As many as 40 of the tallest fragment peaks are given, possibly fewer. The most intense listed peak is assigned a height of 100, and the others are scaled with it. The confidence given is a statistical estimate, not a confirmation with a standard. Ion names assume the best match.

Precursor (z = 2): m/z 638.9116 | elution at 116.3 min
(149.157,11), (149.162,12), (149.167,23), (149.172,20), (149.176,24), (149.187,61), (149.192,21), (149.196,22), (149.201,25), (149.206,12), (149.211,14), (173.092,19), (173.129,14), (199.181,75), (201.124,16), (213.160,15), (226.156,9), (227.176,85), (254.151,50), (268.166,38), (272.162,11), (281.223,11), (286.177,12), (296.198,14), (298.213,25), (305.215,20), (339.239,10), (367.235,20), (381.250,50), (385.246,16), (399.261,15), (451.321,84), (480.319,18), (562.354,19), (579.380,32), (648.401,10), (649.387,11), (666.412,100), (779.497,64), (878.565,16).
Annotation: 173.092 [internal AT]; 173.129 [internal TV-CO]; 199.181 [a2]; 201.124 [internal TV]; 213.160 [internal VL]; 227.176 [b2]; 254.151 [internal ATV-H2O]; 268.166 [internal LAT-H2O]; 272.162 [internal ATV]; 286.177 [internal LAT]; 298.213 [b3]; 305.215 [cleaved tag]; 381.250 [b4-H2O]; 385.246 [internal LATV]; 399.261 [b4]; 451.321 [y1]; 480.319 [b5-H2O]; 562.354 [y2-NH3]; 579.380 [y2]; 648.401 [y3-H2O]; 649.387 [y3-NH3]; 666.412 [y3]; 779.497 [y4]; 878.565 [y5]
Proposed peptide: LLATVLSQK(tmtpro)
Estimated probability: 99%
Monoisotopic mass: 1275.8087 Da | Mass error: -0.0 ppm | Share of listed intensity explained: 72% | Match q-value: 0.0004 | Precursor neutral mass: 1275.809 Da

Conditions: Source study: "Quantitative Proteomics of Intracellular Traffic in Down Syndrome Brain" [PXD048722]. Material from Mus musculus was analysed. Experimental condition: strain: Ts65Dn x B6C3F1 offspring; material: cerebral cortex synaptic fraction; extract: Triton-insoluble synaptic fraction. Proteins were proteolysed with trypsin. The peptides were measured on Orbitrap Fusion.